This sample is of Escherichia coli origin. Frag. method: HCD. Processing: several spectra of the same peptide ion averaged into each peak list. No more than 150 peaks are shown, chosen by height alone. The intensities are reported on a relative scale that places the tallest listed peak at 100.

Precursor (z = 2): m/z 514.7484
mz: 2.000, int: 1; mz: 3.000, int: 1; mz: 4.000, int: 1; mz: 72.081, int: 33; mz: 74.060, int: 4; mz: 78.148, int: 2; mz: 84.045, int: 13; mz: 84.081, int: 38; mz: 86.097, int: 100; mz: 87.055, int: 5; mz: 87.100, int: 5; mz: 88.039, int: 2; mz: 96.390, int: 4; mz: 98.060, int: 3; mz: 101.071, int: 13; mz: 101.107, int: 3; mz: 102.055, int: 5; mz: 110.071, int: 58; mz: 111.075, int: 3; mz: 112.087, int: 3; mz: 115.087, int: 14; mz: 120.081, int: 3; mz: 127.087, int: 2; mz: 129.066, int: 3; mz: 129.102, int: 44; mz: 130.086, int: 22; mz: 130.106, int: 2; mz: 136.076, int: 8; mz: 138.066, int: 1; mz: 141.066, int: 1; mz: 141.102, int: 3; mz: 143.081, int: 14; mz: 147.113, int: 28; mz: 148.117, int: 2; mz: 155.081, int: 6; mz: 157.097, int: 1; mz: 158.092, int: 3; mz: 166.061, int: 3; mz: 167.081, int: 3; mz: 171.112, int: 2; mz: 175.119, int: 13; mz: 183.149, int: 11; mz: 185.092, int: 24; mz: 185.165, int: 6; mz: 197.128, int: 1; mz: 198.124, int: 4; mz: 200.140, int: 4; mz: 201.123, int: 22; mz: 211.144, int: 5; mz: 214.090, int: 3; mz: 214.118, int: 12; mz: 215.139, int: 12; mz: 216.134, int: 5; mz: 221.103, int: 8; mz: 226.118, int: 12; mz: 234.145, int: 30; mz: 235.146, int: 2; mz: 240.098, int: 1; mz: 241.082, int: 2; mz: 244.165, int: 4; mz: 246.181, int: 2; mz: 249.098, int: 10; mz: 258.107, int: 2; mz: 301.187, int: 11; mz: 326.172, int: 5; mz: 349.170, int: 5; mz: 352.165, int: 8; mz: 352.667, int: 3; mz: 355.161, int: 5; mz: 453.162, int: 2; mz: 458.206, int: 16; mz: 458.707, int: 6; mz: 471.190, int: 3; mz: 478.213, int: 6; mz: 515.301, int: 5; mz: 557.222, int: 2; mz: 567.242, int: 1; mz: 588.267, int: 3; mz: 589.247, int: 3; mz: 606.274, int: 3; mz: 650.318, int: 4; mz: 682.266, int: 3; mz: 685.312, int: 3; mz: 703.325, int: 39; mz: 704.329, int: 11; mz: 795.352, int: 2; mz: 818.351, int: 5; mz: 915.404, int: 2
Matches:
  LPDPQEDSK | firm
Bond coverage: 8 of 8; Protein: Aminodeoxychorismate synthase component 1 (pabB, P05041); Residues: 280-288; Organism: Escherichia coli; Residues whose order the peaks leave open: none
Fragment matches: 84.045: imm(E-H2O), 84.081: imm(K-NH3), 86.097: imm(L/I), 87.100: imm(L/I) M+1, 88.039: imm(D), 101.071: imm(Q), 101.107: imm(K), 102.055: imm(E), 129.102: y1-H2O, 130.086: y1-NH3, 130.106: y1-H2O M+1, 147.113: y1, 148.117: y1 M+1, 183.149: a2, 211.144: b2, 216.134: y2-H2O, 234.145: y2, 235.146: y2 M+1, 326.172: b3, 349.170: y3, 352.165: y6++, 352.667: y6++ M+1, 355.161: PQE internal, 458.206: y8++, 458.707: y8++ M+1, 478.213: y4, 557.222: PQEDS internal, 567.242: PDPQE internal, 588.267: y5-H2O, 589.247: y5-NH3, 606.274: y5, 682.266: PDPQED internal, 685.312: y6-H2O, 703.325: y6, 704.329: y6 M+1, 795.352: b7, 818.351: y7, 915.404: y8